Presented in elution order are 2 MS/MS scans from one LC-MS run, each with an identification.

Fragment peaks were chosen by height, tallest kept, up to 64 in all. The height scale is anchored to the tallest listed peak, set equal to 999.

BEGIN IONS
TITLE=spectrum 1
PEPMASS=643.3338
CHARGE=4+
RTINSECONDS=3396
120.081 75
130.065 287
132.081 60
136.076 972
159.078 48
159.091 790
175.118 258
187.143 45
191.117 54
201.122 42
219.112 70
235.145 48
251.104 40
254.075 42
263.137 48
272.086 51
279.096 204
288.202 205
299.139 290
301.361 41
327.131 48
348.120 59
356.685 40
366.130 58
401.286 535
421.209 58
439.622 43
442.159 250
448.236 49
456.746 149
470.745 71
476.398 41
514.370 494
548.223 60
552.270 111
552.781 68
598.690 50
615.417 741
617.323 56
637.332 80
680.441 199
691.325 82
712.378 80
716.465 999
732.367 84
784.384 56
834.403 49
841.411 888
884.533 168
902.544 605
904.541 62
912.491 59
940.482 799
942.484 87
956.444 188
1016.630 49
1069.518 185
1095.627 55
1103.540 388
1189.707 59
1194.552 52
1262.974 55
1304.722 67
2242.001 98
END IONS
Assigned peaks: 175.118 is y1; 288.202 is y2; 401.286 is y3; 514.370 is y4; 615.417 is y5; 716.465 is y6; 902.544 is y7; 1189.707 is y10; 1304.722 is y11; 712.378 is b7; 356.685 is b7^2; 841.411 is b8; 421.209 is b8^2; 940.482 is b9; 470.745 is b9^2; 1103.540 is b10; 552.270 is b10^2; 691.325 is b12^2; 884.533 is y7-H2O; 912.491 is a9; 201.122 is int SL; 235.145 is int VY-CO; 251.104 is int YD-CO; 263.137 is int VY; 279.096 is int YD; 299.139 is int YY-CO; 327.131 is int YY; 348.120 is int YDS-H2O; 366.130 is int YDS; 442.159 is int YYD; 136.076 is Y immonium; 159.091 is W immonium
Proposed peptide: GGALRQEEVYYDSSLWTTLLIR
Confidence: 99%
Explained intensity: 79%
From protein: 11-beta-hydroxysteroid dehydrogenase 1 (HSD11B1, P28845)

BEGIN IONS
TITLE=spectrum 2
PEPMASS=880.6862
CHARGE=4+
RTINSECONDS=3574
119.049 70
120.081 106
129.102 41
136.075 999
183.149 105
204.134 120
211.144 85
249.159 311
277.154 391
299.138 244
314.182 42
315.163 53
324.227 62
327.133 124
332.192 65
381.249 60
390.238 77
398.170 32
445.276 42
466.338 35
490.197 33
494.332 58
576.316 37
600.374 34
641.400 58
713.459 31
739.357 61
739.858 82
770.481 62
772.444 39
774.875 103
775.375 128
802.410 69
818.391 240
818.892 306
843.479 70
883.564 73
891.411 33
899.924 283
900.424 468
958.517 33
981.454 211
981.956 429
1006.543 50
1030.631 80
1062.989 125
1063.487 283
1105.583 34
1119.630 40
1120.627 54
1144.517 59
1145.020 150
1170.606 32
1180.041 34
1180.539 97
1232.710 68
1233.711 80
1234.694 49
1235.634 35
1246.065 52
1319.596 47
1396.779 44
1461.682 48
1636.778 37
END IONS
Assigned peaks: 204.134 is y2; 332.192 is y3; 445.276 is y4; 576.316 is y5; 802.410 is y7; 958.517 is y8; 1105.583 is y9; 739.357 is y12^2; 774.875 is y13^2; 818.391 is y14^2; 899.924 is y15^2; 981.454 is y16^2; 1062.989 is y17^2; 1144.517 is y18^2; 1180.041 is y19^2; 277.154 is b2; 390.238 is b3; 600.374 is b5; 713.459 is b6; 770.481 is b7; 883.564 is b8; 1030.631 is b9; 1232.710 is b11; 129.102 is y1-H2O; 314.182 is y3-H2O; 315.163 is y3-NH3; 891.411 is y15-NH3^2; 249.159 is a2; 183.149 is int LP-CO; 211.144 is int LP; 299.138 is int YY-CO; 324.227 is int LLP; 327.133 is int YY; 381.249 is int PILG; 398.170 is int AYY; 490.197 is int YYY; 494.332 is int PILGL; 641.400 is int PILGLF; 120.081 is F immonium; 136.075 is Y immonium; 739.858 is y12^2 isotope; 775.375 is y13^2 isotope; 818.892 is y14^2 isotope; 900.424 is y15^2 isotope; 981.956 is y16^2 isotope; 1063.487 is y17^2 isotope; 1145.020 is y18^2 isotope; 1233.711 is b11 isotope
Proposed peptide: YLLPILGLFMAYYYYSANEEFRPEMLQGK
Confidence: 99%
Explained intensity: 89%
From protein: 11-beta-hydroxysteroid dehydrogenase 1 (HSD11B1, P28845)

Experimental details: The sample under study is from Homo sapiens. Digestion protease: trypsin. Peptides were fragmented with HCD.